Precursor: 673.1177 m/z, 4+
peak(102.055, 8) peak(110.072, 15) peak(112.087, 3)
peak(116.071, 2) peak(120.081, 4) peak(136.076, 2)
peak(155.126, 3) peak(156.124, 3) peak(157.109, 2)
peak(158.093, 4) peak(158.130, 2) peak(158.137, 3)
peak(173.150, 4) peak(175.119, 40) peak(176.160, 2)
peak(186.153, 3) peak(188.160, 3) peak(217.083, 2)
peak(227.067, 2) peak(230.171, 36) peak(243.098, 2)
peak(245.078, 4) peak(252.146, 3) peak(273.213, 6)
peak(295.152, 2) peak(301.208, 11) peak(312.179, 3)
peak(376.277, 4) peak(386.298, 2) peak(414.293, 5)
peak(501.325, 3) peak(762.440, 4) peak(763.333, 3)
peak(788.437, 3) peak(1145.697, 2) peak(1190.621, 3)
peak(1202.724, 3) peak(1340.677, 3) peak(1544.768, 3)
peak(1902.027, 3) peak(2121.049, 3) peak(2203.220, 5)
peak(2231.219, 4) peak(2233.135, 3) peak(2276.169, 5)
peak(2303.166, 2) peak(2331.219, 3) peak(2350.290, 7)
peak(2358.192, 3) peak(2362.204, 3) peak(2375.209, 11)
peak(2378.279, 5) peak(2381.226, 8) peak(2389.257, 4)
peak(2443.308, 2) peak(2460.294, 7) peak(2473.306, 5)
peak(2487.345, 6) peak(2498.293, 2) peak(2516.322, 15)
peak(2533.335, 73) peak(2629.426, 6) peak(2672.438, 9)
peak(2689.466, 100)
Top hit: [+229.1629]-ALSTGEK[+229.1629]GFGYK[+229.1629]GSC[+57.0215]FHR - confident
Calculated mass: 2688.4415 Da | Backbone bonds with an ion: 11 of 17 | Protein match: Peptidyl-prolyl cis-trans isomerase A (PPIA, P62937) | Protein positions: 38-55 | Protein's organism: Homo sapiens | Precursor neutral mass: 2688.442 Da | Order not fixed by the main ion series: T4-E6, G10-K12, G13-C15
Ions assigned: 102.055 imm. E, 110.072 imm. H, 112.087 imm. R-NH3, 120.081 imm. F, 136.076 imm. Y, 157.109 y1-H2O, 158.093 y1-NH3, 175.119 y1, 230.171 tag ion, 273.213 a1, 295.152 y2-NH3, 301.208 b1, 312.179 y2, 386.298 a2, 414.293 b2, 501.325 b3, 763.333 y6, 788.437 b6, 1145.697 b7, 1202.724 b8, 1340.677 y9, 1544.768 y11, 1902.027 y12, 2203.220 a15, 2231.219 b15, 2276.169 y16, 2350.290 a16, 2378.279 b16, 2389.257 y17, 2689.466 precursor

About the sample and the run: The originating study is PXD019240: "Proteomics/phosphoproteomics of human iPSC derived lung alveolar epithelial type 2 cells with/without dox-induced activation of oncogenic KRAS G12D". In terms of species, the sample is from Homo sapiens. Recorded for this sample: strain: iPSC line with NKX2-1 GFP and SFTPC tdTomato reporters; material: iPSC-derived alveolar epithelial type 2 cells; genotype: doxycycline-inducible KRAS G12D in AAVS1; extract: phosphopeptide enrichment; tmt mix: doxycycline vs vehicle. Proteolysis was carried out with trypsin. Instrument: Q Exactive HF-X. Fragment m/z values are singly charged equivalents where a charge could be assigned, and as recorded otherwise.